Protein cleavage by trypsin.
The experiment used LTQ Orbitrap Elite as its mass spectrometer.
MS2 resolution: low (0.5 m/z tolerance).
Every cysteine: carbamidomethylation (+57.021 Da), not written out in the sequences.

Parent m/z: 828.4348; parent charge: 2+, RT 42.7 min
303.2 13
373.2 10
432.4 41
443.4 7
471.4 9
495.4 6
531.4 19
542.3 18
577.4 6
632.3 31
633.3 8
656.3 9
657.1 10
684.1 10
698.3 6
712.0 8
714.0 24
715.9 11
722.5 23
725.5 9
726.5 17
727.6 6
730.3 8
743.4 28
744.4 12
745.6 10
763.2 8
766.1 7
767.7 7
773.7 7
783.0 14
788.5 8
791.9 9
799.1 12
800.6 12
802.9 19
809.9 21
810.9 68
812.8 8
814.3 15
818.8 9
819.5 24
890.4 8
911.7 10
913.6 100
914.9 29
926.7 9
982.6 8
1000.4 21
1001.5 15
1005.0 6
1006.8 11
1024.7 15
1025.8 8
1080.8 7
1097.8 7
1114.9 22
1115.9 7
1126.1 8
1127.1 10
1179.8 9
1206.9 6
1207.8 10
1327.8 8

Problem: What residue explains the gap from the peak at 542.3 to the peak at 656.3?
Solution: The gap is 114.0, which matches asparagine (N), residue mass 114.0.

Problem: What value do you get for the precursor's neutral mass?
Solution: The neutral mass is 1654.855 Da, from (m/z − 1.00728) × 2.

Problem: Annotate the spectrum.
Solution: y2 303.2 | y3 432.4 | a4 443.4 | b4 471.4 | y4 531.4 | b5 542.3 | y5 632.3 | y5 M+1 633.3 | b6 656.3 | y13 2+ 722.5 | b7-H2O 725.5 | b7-NH3 726.5 | b7-NH3 M+1 727.6 | b7 743.4 | b7 M+1 744.4 | parent-H2O 2+ 819.5 | y8 913.6 | y9-H2O 982.6 | y9 1000.4 | y9 M+1 1001.5 | b10 1024.7 | b10 M+1 1025.8 | b12-NH3 1207.8

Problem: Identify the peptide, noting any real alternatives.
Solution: VLEEANSPALTVEQR
Confidence in the match: confident, 99%
Runners-up: none close

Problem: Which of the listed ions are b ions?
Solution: b4, b5, b6, b7 and b10.

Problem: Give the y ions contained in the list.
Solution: y2, y3, y4, y5, y8, y9 and y13.